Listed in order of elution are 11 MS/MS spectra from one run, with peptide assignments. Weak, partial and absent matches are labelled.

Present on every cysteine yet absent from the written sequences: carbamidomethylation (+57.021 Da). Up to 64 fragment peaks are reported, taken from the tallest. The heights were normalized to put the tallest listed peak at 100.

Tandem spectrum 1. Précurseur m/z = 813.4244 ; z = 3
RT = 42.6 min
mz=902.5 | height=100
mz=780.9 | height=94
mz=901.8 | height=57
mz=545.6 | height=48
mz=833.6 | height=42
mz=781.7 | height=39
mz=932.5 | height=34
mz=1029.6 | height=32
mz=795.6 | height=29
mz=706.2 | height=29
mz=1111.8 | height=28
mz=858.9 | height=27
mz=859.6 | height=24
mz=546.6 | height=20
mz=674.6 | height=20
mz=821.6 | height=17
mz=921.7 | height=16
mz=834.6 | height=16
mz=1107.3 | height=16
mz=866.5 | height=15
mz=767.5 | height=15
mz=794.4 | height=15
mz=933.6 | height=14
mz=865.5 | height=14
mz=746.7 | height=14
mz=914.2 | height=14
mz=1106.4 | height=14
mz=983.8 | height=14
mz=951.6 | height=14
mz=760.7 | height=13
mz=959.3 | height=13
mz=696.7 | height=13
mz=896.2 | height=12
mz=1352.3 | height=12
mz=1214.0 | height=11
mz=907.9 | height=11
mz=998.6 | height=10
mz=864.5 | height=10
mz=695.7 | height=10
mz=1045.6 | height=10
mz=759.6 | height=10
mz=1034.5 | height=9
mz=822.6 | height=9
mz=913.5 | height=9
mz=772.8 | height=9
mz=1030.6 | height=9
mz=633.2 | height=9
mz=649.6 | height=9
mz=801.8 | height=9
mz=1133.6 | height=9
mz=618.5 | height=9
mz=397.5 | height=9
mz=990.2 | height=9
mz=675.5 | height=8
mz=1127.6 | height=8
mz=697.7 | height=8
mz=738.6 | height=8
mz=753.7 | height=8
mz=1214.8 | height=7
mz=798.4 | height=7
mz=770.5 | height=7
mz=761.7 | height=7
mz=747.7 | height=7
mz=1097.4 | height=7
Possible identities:
  EATGLGEKDKLSYLVSQDNTLR with an M+1 precursor (80%)
Identified fragments: 901.8: b17-H2O^2; 833.6: y7; 932.5: y8; 1029.6: b10; 834.6: y7+i; 933.6: y8+i; 746.7: y20^3 or y6; 983.8: y17^2; 959.3: b18-H2O^2; 1045.6: y9; 1030.6: b10+i; 618.5: y5; 753.7: b14^2; 770.5: y21^3

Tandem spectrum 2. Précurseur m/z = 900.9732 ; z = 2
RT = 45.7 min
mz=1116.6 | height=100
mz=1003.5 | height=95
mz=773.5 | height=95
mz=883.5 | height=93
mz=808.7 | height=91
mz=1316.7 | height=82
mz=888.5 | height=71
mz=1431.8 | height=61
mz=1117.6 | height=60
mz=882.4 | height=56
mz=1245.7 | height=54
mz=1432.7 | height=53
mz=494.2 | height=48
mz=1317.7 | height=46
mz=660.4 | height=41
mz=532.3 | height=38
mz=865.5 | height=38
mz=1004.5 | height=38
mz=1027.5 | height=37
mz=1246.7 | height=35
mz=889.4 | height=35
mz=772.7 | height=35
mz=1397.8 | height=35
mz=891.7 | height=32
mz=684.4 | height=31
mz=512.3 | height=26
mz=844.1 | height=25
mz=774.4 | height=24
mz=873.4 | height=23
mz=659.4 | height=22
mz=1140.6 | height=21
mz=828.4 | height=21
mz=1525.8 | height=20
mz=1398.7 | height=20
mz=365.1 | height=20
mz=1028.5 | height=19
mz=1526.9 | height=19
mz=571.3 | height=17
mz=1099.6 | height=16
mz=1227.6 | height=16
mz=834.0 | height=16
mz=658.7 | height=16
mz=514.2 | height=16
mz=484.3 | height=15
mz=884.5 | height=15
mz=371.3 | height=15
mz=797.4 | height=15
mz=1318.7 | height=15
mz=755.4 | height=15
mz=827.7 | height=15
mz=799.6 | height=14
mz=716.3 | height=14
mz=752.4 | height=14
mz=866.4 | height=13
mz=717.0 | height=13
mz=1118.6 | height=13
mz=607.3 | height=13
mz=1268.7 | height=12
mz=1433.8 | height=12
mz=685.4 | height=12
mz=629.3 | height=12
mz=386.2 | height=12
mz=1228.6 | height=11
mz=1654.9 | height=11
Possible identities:
  LAALDAELDDLKEQQK with an M+1 precursor (99%)
Calculated monoisotopic mass: 1798.9313 Da; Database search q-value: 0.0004; Protein match: Clp R domain-containing protein (CHLRE_02g090850v5, A0A2K3E193); Protein's organism: Chlamydomonas reinhardtii; Order taken from the database: A3-L4
Identified fragments: 1116.6: y9; 1003.5: y8; 773.5: y6; 808.7: y14^2; 1316.7: y11; 888.5: y7; 1431.8: y12; 1117.6: y9+i; 1245.7: y10; 1432.7: y12+i; 1317.7: y11+i; 660.4: y5; 532.3: y4; 1004.5: y8+i; 1027.5: b10; 1246.7: y10+i; 889.4: y7+i; 1397.8: b13; 891.7: p-H2O^2; 684.4: b7; 844.1: y15^2; 774.4: y6+i; 1140.6: b11; 1525.8: b14; 1398.7: b13+i; 1028.5: b10+i; 1099.6: y9-NH3; 1227.6: y10-H2O; 514.2: y4-H2O; 484.3: b5; 797.4: b8; 755.4: y6-H2O; 827.7: b15^2; 799.6: y14-H2O^2; 716.3: y12^2; 1268.7: b12; 685.4: b7+i; 386.2: y3-NH3

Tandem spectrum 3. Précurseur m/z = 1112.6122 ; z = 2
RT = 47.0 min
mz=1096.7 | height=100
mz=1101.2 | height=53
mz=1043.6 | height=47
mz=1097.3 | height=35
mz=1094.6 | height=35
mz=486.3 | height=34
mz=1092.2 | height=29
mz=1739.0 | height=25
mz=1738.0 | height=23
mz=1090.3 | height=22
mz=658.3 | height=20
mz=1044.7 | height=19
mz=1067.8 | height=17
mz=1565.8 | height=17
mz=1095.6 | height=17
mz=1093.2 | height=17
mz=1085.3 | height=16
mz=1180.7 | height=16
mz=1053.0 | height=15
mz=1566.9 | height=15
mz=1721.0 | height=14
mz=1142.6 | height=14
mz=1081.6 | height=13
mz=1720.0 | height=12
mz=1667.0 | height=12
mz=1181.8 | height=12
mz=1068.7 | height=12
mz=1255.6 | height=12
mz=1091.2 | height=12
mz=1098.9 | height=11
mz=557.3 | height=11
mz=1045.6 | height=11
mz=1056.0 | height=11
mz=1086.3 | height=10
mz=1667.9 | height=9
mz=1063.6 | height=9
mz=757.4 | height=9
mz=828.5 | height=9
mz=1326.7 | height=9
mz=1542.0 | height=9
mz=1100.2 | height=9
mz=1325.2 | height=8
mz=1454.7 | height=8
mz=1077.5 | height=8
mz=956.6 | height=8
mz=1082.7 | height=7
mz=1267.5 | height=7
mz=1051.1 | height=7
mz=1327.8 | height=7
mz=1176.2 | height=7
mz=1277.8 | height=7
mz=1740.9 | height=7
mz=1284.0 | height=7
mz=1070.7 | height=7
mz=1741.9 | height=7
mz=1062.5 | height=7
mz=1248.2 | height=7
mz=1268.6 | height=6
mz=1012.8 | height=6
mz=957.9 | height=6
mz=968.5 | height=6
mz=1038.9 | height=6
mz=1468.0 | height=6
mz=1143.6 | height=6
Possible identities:
  AQLAVAQSQALVSQAVTAPQGGK with an M+1 precursor (99%)
Calculated monoisotopic mass: 2222.2019 Da; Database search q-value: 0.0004; Protein match: Alanine--tRNA ligase (CHLRE_08g368900v5, A0A2K3DH31); Protein's organism: Chlamydomonas reinhardtii; Order taken from the database: A1-Q2, L3-V5, A6-Q7, S8-Q9, P19-K23
Identified fragments: 1043.6: y11; 486.3: y5; 1739.0: b18+i; 1738.0: b18; 658.3: y7; 1044.7: y11+i; 1067.8: y22-H2O^2; 1565.8: b16; 1180.7: b12; 1566.9: b16+i; 1721.0: b18-H2O+i; 1142.6: y12; 1081.6: b11; 1720.0: b18-H2O; 1667.0: b17; 1181.8: b12+i; 1255.6: y13; 557.3: y6; 1667.9: b17+i; 1063.6: b11-H2O; 757.4: y8; 828.5: y9; 1326.7: y14; 1542.0: y16; 956.6: y10; 1082.7: b11+i; 1327.8: y14+i; 1740.9: y18; 1741.9: y18+i; 1012.8: y21^2; 968.5: b10; 1143.6: y12+i

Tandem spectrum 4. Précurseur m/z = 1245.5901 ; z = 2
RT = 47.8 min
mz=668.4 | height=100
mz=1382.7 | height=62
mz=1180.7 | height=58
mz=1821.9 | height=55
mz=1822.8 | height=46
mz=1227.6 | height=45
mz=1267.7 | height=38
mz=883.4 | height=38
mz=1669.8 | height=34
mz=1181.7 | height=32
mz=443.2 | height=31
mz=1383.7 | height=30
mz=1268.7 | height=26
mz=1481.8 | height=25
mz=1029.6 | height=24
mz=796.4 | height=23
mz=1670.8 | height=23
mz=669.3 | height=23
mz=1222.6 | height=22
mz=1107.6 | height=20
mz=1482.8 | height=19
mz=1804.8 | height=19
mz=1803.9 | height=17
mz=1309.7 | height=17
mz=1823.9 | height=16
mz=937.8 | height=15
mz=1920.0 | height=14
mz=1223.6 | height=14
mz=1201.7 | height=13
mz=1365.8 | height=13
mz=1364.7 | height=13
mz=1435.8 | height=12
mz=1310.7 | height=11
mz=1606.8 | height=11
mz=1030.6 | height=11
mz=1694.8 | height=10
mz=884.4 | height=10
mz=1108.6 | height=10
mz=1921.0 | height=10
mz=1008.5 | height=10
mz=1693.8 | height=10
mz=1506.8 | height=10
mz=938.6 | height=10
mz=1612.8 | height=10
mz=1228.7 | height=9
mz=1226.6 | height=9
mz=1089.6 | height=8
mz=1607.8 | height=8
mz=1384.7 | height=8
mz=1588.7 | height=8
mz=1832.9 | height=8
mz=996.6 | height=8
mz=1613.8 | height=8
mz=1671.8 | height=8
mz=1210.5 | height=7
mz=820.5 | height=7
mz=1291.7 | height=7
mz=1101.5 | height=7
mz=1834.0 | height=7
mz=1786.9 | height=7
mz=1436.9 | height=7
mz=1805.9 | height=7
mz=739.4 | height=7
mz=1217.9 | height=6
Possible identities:
  AQALADSYGMVDSPSLSGAPGAPGGGR with an M+1 precursor (99%)
Calculated monoisotopic mass: 2488.1653 Da; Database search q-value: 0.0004; Protein match: SH2 domain-containing protein (CHLRE_12g489150v5, A0A2K3D274); Protein's organism: Chlamydomonas reinhardtii; Order taken from the database: A1-D6, P14-S15, P20-A22, P23-R27
Identified fragments: 668.4: y8; 1382.7: y16; 1180.7: y14; 1821.9: b19; 1822.8: b19+i; 1267.7: y15; 883.4: y11; 1669.8: y19; 1181.7: y14+i; 443.2: y5; 1383.7: y16+i; 1268.7: y15+i; 1481.8: y17; 796.4: y10; 1670.8: y19+i; 669.3: y8+i; 1222.6: b12; 1107.6: b11; 1482.8: y17+i; 1803.9: b19-H2O; 1309.7: b13; 1920.0: y21; 1223.6: b12+i; 1365.8: y16-NH3; 1364.7: y16-H2O; 1310.7: b13+i; 1606.8: b16; 1694.8: b17+i; 884.4: y11+i; 1108.6: b11+i; 1921.0: y21+i; 1008.5: b10; 1693.8: b17; 1612.8: y18; 1089.6: b11-H2O; 1607.8: b16+i; 1588.7: b16-H2O; 1832.9: y20; 996.6: y12; 1613.8: y18+i; 820.5: b8; 1291.7: b13-H2O; 1834.0: y20+i; 739.4: y9

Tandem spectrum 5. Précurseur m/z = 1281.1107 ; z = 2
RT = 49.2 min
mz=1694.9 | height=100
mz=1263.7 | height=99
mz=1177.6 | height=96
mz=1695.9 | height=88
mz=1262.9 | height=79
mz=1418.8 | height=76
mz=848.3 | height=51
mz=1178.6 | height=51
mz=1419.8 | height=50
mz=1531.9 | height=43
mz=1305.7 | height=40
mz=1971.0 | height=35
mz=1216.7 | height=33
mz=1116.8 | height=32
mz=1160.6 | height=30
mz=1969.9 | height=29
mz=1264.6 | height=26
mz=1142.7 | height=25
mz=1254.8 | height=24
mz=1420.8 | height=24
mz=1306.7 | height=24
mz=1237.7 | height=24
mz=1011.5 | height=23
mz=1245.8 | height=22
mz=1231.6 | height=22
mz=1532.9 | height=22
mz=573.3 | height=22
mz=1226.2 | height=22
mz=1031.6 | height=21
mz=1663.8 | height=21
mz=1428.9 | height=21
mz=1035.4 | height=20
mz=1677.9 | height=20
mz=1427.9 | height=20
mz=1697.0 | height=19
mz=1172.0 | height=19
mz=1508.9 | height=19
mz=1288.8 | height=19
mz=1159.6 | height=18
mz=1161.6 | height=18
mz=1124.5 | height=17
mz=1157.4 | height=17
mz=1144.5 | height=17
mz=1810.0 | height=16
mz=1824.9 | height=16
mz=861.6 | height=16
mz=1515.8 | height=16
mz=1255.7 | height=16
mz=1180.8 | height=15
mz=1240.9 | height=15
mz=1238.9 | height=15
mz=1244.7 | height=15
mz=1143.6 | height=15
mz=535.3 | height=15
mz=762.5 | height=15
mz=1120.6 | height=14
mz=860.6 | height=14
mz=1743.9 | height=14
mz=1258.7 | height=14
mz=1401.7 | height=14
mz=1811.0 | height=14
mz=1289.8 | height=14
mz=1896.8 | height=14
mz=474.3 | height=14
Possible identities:
  EAQYVCDYILQGGNREEFLQK with an M+1 precursor (98%)
Calculated monoisotopic mass: 2559.2064 Da; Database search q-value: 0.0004; Protein match: 4-hydroxy-3-methylbut-2-enyl diphosphate reductase (CHLRE_08g372950v5, A8JEV9); Protein's organism: Chlamydomonas reinhardtii; Order taken from the database: E1-A2, G13-E16, F18-K21
Identified fragments: 1694.9: y14; 1177.6: y10; 1695.9: y14+i; 1418.8: y12; 848.3: y14^2; 1178.6: y10+i; 1419.8: y12+i; 1531.9: y13; 1305.7: y11; 1971.0: y16+i; 1116.8: y18^2; 1160.6: y10-NH3; 1969.9: y16; 1142.7: b9; 1306.7: y11+i; 1237.7: b10-H2O; 1011.5: b8-H2O; 1532.9: y13+i; 573.3: b5-H2O; 1035.4: y17^2; 1677.9: y14-NH3; 1159.6: y10-H2O; 1161.6: y10-NH3+i; 1124.5: b9-H2O; 1810.0: y15; 1180.8: y19^2; 1143.6: b9+i; 535.3: y4; 1120.6: y9; 1811.0: y15+i; 1896.8: b16; 474.3: b4-H2O

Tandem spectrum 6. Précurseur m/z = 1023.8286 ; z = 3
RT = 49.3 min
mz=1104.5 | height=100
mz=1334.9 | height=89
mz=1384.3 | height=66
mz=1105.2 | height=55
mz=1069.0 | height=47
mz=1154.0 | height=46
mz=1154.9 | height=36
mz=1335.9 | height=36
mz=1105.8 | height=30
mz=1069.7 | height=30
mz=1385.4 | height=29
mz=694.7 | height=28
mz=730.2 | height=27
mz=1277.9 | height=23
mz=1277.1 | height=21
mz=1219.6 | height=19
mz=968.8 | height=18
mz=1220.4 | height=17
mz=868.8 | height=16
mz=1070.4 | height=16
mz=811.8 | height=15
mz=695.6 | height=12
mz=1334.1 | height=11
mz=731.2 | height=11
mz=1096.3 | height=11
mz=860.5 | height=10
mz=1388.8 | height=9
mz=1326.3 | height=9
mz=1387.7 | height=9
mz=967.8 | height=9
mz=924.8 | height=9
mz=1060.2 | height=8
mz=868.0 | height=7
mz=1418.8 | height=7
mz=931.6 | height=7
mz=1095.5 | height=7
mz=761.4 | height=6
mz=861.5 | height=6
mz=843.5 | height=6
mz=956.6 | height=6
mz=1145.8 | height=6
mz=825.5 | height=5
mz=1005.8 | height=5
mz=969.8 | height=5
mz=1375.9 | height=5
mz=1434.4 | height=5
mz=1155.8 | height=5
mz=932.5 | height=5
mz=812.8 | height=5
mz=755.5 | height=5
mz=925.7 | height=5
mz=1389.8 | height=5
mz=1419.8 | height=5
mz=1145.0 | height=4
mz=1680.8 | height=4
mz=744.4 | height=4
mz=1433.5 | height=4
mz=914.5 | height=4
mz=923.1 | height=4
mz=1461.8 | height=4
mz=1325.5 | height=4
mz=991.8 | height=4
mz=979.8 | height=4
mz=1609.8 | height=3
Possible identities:
  SNVVDDMVASN(deam)SILYAPGEHPDHCVVIK with an M+2 precursor (90%)
Calculated monoisotopic mass: 3066.4427 Da; Protein match: inositol-3-phosphate synthase (CHLRE_03g180250v5, A8IDE6); Protein's organism: Chlamydomonas reinhardtii; Order taken from the database: S1-V3, S10-S12, L14-Y15, P17-E19, H20-D22, H23-K28
Identified fragments: 1104.5: y9; 1334.9: y24^2; 1384.3: y25^2; 1069.0: y19^2; 1154.0: y21^2; 1277.1: y23^2; 1219.6: y22^2; 860.5: b8; 1388.8: y12+i; 1387.7: y12; 967.8: y17^2 or y8; 924.8: y16^2; 868.0: y15^2; 931.6: b9; 761.4: b7; 861.5: b8+i; 932.5: b9+i; 755.5: y6; 1680.8: b16; 1609.8: b15

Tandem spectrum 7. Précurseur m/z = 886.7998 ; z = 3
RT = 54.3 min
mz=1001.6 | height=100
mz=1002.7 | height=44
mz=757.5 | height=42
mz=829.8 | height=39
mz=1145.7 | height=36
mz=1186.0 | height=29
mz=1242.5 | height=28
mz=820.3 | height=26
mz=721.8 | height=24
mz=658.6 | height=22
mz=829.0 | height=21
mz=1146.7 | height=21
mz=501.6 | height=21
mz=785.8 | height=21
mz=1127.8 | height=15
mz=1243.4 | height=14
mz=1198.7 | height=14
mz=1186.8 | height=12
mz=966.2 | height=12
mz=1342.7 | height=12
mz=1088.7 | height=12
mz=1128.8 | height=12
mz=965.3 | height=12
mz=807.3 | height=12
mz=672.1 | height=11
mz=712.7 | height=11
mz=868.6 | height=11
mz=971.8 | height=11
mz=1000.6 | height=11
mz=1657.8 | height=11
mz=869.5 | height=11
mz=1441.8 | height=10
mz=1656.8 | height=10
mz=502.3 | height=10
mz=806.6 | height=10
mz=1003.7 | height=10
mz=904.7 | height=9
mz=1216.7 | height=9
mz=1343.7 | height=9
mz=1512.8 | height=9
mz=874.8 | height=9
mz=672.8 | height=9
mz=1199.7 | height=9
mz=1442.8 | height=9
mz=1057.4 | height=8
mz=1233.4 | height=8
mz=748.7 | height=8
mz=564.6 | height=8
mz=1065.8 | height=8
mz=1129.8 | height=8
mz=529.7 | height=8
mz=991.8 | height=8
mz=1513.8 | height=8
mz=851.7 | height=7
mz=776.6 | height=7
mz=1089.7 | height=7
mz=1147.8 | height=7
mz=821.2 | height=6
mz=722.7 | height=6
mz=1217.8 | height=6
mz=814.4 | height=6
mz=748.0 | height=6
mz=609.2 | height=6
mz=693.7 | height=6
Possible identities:
  SIYYLAGTSKEEVAGSPFVEQLLR with an M+1 precursor (99%)
Calculated monoisotopic mass: 2656.3748 Da; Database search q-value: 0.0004; Protein match: Heat shock protein 90B (HSP90B, A0A220IUF1); Protein's organism: Chlamydomonas reinhardtii; Order taken from the database: S1-E12, V19-L22
Identified fragments: 1001.6: y8; 1002.7: y8+i; 757.5: y6; 1145.7: y10; 1186.0: b22^2; 1242.5: b23^2; 721.8: b13^2; 658.6: y12^2; 829.0: b16^2; 1146.7: y10+i; 501.6: y8^2; 785.8: b15^2; 1127.8: y10-H2O; 1198.7: y11-H2O; 1342.7: b12; 1088.7: y9; 1128.8: y10-H2O+i; 672.1: b12^2; 868.6: b17-H2O^2; 1000.6: b19^2 or y19-H2O^2; 1657.8: b16+i; 1441.8: b13; 1656.8: b16; 904.7: y7; 1216.7: y11; 1343.7: b12+i; 1512.8: b14; 1442.8: b13+i; 1233.4: b23-H2O^2; 1513.8: b14+i; 776.6: b15-H2O^2; 1089.7: y9+i; 1217.8: y11+i; 748.0: b14-H2O^2; 609.2: y11^2

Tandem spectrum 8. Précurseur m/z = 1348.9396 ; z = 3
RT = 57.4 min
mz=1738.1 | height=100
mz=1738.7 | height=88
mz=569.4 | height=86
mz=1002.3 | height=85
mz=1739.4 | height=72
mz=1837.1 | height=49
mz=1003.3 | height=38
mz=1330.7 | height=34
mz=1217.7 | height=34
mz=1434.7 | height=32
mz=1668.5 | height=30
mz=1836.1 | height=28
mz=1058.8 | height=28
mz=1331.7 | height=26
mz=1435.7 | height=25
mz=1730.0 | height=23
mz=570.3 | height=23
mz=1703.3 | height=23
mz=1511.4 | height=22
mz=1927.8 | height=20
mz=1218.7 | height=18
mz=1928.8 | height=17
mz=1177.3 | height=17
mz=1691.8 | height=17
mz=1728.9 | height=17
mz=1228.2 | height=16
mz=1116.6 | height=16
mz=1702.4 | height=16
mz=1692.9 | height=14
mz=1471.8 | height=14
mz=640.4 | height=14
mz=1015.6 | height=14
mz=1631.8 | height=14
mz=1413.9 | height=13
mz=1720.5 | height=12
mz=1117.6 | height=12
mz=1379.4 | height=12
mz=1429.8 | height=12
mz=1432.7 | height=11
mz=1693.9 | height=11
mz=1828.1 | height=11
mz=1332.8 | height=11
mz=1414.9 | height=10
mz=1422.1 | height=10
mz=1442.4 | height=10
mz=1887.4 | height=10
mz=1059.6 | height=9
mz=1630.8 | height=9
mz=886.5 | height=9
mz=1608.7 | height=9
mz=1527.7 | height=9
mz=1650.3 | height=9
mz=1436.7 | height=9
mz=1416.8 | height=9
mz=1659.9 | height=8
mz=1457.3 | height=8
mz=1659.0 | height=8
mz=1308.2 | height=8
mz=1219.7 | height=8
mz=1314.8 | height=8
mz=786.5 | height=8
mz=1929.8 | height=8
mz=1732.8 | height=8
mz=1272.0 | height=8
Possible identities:
  YGVGSSSSGSSSNDGSSSSSYIPDVDFVITTEDMAPVTPR with an M+2 precursor (85%)
Calculated monoisotopic mass: 4041.7909 Da; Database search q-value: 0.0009; Protein match: Glycosyl transferase CAP10 domain-containing protein (CHLRE_08g380650v5, A0A2K3DI04); Protein's organism: Chlamydomonas reinhardtii; Order taken from the database: Y1-S7, S8-Y21, P23-V25, D26-F27, D33-M34, P36-V37, T38-R40
Identified fragments: 1738.1: b35^2; 569.4: y5; 1002.3: y18^2; 1330.7: y12; 1217.7: y11; 1434.7: y27-H2O^2; 1836.1: b37^2; 1058.8: y19^2; 1331.7: y12+i; 570.3: y5+i; 1703.3: y33^2; 1927.8: b21; 1218.7: y11+i; 1928.8: b21+i; 1691.8: y15; 1728.9: b35-H2O^2; 1116.6: y10; 1702.4: b34^2; 1692.9: y15+i; 640.4: y6; 1015.6: y9; 1413.9: b29^2; 1117.6: y10+i; 1429.8: y13; 886.5: y8

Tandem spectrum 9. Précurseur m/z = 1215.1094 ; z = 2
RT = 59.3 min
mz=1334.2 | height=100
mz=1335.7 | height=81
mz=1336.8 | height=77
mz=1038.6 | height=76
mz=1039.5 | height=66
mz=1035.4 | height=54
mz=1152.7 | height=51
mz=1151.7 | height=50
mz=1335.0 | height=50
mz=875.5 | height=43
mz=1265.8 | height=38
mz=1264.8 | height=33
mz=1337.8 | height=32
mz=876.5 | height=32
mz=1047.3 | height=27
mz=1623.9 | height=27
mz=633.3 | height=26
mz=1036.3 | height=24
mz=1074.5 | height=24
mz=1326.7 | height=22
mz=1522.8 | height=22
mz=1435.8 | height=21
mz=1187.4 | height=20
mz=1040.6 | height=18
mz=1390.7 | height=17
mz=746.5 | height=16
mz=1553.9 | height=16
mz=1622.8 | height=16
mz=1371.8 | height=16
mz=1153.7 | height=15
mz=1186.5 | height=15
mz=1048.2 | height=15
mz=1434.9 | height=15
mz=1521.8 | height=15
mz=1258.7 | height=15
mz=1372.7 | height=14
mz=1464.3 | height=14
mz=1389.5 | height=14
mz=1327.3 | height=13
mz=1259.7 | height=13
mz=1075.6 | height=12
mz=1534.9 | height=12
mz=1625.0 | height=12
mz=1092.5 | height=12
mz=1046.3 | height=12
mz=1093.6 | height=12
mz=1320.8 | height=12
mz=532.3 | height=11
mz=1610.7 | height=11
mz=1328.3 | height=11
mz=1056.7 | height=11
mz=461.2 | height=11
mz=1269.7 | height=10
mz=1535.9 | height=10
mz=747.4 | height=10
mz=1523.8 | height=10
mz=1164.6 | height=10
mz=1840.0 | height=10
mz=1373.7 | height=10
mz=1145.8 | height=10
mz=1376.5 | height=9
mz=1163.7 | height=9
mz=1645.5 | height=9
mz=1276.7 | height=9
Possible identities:
  LCSLDSETSVALLYEITATANR with an M+2 precursor (99%)
Calculated monoisotopic mass: 2426.1999 Da; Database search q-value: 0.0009; Protein match: Protein transport protein SEC23 (CHLRE_03g180850v5, A8JH39); Protein's organism: Chlamydomonas reinhardtii; Order taken from the database: L1-E7, T19-R22
Identified fragments: 1335.7: y12; 1336.8: y12+i; 1038.6: y9; 1151.7: y10; 875.5: y8; 1264.8: y11; 633.3: y6; 1074.5: b10-H2O; 746.5: y7; 1622.8: y15; 1434.9: y13; 1521.8: y14; 1258.7: b12-H2O; 1259.7: b12-H2O+i; 1075.6: b10-H2O+i; 1092.5: b10; 532.3: y5; 461.2: y4; 747.4: y7+i; 1163.7: b11; 1276.7: b12

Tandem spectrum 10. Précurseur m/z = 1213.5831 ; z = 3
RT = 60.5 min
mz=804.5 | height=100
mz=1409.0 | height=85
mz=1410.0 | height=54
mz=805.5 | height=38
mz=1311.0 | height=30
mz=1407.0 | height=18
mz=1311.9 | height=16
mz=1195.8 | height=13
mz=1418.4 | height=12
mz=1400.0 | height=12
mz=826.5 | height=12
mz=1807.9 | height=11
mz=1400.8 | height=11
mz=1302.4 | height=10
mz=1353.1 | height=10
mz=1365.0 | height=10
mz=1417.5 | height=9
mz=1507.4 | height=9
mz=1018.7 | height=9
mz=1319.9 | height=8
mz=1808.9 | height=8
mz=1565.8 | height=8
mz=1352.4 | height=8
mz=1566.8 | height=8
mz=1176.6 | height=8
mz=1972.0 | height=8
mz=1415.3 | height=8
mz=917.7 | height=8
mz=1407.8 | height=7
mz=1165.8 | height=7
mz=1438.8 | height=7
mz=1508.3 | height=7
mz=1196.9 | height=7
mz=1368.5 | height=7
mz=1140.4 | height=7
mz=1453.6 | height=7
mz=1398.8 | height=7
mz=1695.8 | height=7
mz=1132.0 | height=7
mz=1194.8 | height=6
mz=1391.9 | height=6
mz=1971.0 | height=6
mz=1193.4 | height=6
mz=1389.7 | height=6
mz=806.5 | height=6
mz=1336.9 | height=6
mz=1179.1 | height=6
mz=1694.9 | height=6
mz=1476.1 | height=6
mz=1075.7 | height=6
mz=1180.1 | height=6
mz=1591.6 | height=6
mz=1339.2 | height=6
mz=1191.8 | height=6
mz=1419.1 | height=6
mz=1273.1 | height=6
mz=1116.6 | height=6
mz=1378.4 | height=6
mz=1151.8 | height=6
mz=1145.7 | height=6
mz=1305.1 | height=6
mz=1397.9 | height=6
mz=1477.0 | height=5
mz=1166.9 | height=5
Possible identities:
  EAAAAAAGGGVGPEDDLLELYCGNGNFTIPLSANFR with an M+1 precursor (65%)
  EAAAAAAGGGVGPEDDLLELYCGN(deam)GNFTIPLSANFR (20%)
Protein match: tRNA (uracil(54)-C(5))-methyltransferase (CHLRE_01g021150v5, A0A2K3E624); Protein's organism: Chlamydomonas reinhardtii
Identified fragments, assuming the first: 804.5: y7; 1409.0: b29-H2O^2; 805.5: y7+i; 1311.0: b27^2; 1407.0: y25^2; 826.5: b11; 1807.9: b20; 1417.5: b29^2; 1018.7: y9; 1319.9: y12-NH3; 1808.9: b20+i; 1565.8: b18; 1566.8: b18+i; 1972.0: b21+i; 917.7: y8; 1165.8: y10; 1695.8: b19+i; 1971.0: b21; 1336.9: y12; 1694.9: b19; 1378.4: y24^2; 1151.8: b24^2; 1166.9: y10+i

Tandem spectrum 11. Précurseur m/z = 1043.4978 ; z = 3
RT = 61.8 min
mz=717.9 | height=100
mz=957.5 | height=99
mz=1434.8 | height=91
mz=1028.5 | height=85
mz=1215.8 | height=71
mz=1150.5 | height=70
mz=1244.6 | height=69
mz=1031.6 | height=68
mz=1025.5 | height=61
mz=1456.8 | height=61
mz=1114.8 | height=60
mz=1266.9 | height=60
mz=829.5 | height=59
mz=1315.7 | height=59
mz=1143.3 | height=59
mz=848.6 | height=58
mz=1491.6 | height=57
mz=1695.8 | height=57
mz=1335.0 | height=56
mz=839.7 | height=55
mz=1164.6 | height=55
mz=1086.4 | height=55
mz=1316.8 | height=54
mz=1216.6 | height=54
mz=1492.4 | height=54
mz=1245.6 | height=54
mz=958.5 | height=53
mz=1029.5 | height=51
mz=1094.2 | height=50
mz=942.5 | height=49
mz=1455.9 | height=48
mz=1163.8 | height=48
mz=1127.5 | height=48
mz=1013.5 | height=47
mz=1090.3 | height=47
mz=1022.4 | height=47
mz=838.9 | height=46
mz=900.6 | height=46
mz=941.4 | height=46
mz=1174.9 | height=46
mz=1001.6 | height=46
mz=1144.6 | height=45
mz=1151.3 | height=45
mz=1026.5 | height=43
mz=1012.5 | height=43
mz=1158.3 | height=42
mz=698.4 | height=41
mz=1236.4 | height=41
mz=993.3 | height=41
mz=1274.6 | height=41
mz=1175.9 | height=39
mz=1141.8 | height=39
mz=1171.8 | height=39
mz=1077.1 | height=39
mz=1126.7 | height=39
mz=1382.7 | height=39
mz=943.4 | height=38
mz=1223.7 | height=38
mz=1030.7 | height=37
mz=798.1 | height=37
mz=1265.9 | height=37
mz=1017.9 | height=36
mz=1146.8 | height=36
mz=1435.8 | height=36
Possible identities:
  VHTMAVPIVSELADMFAATDAGAMTTMM(ox)AK with an M+1 precursor (45%)
  VHTMAVPIVSELADMFAATDAGAMTTM(ox)MAK with an M+1 precursor (45%)
  VHTMAVPIVSELADMFAATDAGAM(ox)TTMMAK with an M+1 precursor (10%)
Protein match: COP-II coat subunit (CHLRE_02g091150v5, A0A2K3E191); Protein's organism: Chlamydomonas reinhardtii
Identified fragments, assuming the first: 957.5: y9; 1028.5: y10; 1215.8: b24^2; 1150.5: b23^2; 1244.6: y12; 1114.8: b22^2; 829.5: y7; 1315.7: y13; 1491.6: b29^2; 1164.6: b11; 1086.4: b21^2; 1245.6: y12+i; 958.5: y9+i; 1029.5: y10+i; 942.5: b18^2; 1455.9: b28^2; 900.6: y8; 698.4: y6; 993.3: b19^2; 798.1: b15^2

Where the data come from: The sample material stems from Chlamydomonas reinhardtii. Sample details: run type: fraction series; material: whole cells; fraction: 50. Digestion protease: trypsin. Dissociation method: CID. MS2 resolution: low (0.5 m/z tolerance).